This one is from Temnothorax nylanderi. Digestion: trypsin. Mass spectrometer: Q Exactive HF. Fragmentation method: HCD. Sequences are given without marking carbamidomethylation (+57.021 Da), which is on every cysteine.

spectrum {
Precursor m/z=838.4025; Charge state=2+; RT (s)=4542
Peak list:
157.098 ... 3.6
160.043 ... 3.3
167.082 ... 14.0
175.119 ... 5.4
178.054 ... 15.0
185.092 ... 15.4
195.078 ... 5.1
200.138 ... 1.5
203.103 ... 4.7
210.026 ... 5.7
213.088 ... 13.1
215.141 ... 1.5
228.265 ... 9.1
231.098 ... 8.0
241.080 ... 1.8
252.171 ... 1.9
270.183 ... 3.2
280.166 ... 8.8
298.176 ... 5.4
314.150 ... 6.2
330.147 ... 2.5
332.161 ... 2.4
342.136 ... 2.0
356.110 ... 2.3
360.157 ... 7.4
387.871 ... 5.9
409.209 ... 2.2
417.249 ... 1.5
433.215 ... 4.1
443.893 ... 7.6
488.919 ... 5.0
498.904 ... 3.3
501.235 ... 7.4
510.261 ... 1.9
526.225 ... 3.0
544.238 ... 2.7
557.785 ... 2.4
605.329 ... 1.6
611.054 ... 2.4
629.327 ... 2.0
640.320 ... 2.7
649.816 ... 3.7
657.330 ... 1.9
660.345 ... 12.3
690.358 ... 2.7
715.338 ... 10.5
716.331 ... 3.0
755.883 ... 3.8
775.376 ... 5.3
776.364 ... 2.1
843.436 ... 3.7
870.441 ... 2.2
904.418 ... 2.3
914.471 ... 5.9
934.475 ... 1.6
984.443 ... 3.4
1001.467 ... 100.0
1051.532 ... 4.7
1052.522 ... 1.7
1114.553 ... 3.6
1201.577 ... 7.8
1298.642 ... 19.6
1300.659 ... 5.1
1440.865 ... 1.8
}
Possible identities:
1. ETFPSIPEDNIGNSR [near certain]
Modifications: none
Backbone bonds with an ion: 10 of 14
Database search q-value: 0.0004
Matched peaks: y9 (1001.467), y12 (1298.642), PS internal (185.092), PS-H2O internal (167.082), b2-H2O (213.088), y6 (660.345), PSI-H2O internal (280.166), b2 (231.098), y11 (1201.577), b3-H2O (360.157), y9++ (501.235), FPS-H2O internal (314.150), y1 (175.119), PSI internal (298.176), y7 (775.376), a2 (203.103), y4 (433.215), y12++ (649.816), y10 (1114.553), PS-CO internal (157.098), y9-NH3 (984.443), b5-H2O (544.238), FPS internal (332.161), y10++ (557.785), y8 (904.418), b6-H2O (657.330)